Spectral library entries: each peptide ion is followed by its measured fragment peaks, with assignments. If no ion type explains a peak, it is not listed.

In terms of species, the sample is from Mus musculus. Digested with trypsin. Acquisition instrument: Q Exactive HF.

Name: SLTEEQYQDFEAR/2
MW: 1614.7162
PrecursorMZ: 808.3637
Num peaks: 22
120.081 413 Imm-F
136.076 144 Imm-Y
173.128 938 a2
175.119 155 y1
201.123 815 b2
203.102 198 internal TE-CO
215.139 179 internal LT
231.097 211 internal TE
246.155 176 y2
258.108 137 internal EQ
284.159 236 b3-H2O
302.170 211 b3
360.140 127 internal TEE
522.266 198 y4
637.292 501 y5
765.349 677 y6
799.850 139 precursor-NH3++
928.414 999 y7
1056.470 531 y8
1185.515 727 y9
1314.548 183 y10
1415.596 493 y11
Confidence in the match: 0.99

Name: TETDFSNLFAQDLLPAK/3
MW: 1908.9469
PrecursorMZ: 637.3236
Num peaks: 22
101.072 67 Imm-Q
102.055 57 Imm-E
120.081 999 Imm-F
129.102 117 y1-H2O
147.113 188 y1
200.139 48 y2-H2O
203.103 177 a2
218.150 69 y2
229.118 43 internal DL
231.098 122 b2
235.108 378 internal FS
263.103 69 internal DF
315.131 41 internal AQD
315.167 40 internal SNL
315.203 751 y3
428.288 62 y4
447.175 55 b4
594.241 50 b5
656.395 118 y6
784.460 48 y7
855.489 164 y8
908.398 110 b8
Confidence in the match: 0.99

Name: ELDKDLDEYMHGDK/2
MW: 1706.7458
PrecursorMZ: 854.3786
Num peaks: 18
110.071 400 Imm-H
129.102 704 y1-H2O
215.139 201 a2
225.123 164 b2-H2O
244.129 364 y2-H2O
319.160 537 y3
456.218 502 y4
583.270 219 b5-H2O
587.257 155 y5
675.802 389 y11++
733.314 423 y12++
772.319 125 b13-H2O++
789.859 166 y13++
845.370 999 precursor-H2O++
994.391 186 y8
1107.471 552 y9
1222.500 519 y10
1465.612 138 y12
Confidence in the match: 0.99

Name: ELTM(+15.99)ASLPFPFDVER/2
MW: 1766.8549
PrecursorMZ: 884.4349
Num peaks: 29
102.055 31 a1
120.081 112 Imm-F
175.119 131 y1
183.150 48 internal LP-CO
211.144 35 internal LP
215.139 57 a2
219.080 61 internal M(+15.99)A
225.124 47 b2-H2O
231.080 44 internal TM(+15.99)-H2O
243.134 34 b2
249.090 130 internal TM(+15.99)
304.161 35 y2
320.127 90 internal TM(+15.99)A
326.172 71 b3-H2O
344.182 22 b3
403.230 118 y3
473.208 124 b4-H2O
518.257 22 y4
544.242 70 b5-H2O
562.255 21 b5
631.277 77 b6-H2O
649.285 39 b6
744.352 20 b7-H2O
762.376 191 b7
909.439 51 y7
1006.499 999 b9
1119.581 153 y9
1206.610 177 y10
1277.655 96 y11
Confidence in the match: 0.99

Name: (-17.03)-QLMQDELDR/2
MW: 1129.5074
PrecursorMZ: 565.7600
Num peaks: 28
101.071 128 Imm-Q
102.055 57 Imm-E
104.053 999 Imm-M
175.119 391 y1
197.128 202 a2
225.123 59 b2
244.093 108 internal QD
260.106 200 internal MQ
273.118 23 y2-NH3
290.145 214 y2
355.124 22 internal QDE-H2O
356.163 253 b3
373.134 23 internal QDE
373.189 46 internal LMQ
375.132 70 internal MQD
379.177 266 y6-H2O++
403.229 273 y3
445.188 94 y7-NH3++
453.703 78 y7++
514.263 85 y4-H2O
532.272 394 y4
629.285 46 y5-H2O
630.269 22 y5-NH3
647.298 862 y5
757.344 104 y6-H2O
758.331 438 y6-NH3
775.357 532 y6
906.398 86 y7
Confidence in the match: 0.99

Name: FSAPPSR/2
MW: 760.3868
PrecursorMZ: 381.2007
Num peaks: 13
120.081 999 Imm-F
175.119 142 y1
207.113 236 a2
217.097 397 b2-H2O
228.632 320 y4++
235.107 118 b2
288.133 75 b3-H2O
342.177 45 y3-NH3
359.203 266 y3
439.233 73 y4-NH3
456.256 611 y4
527.294 382 y5
614.326 390 y6
Confidence in the match: 0.98